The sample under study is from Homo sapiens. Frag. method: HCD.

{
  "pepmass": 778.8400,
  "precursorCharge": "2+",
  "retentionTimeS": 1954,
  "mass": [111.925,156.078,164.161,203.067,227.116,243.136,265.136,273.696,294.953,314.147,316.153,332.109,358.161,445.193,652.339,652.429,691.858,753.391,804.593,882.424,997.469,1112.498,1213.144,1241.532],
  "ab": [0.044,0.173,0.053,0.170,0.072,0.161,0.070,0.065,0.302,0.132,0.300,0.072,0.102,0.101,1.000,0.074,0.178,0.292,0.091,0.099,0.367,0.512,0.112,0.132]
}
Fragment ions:
mz,ion
156.08,y1
227.12,y2
314.15,y3
652.34,y6
753.39,y7
882.42,y8
997.47,y9
1112.50,y10
1241.53,y11
203.07,b2
316.15,b3
445.19,b4
243.14,LE internal
358.16,DLE internal
Best candidate: SDLEDDETPQLSAH
P(correct): 0.99
Modified residues: none
Calculated mass: 1555.6638 Da
Intensity explained: 77%
Cleavages seen: 10 of 13
Protein: EEF1A lysine methyltransferase 1 (EEF1AKMT1, Q8WVE0)
Protein positions: 2-15
Protein's organism: Homo sapiens
Neutral mass: 1555.665 Da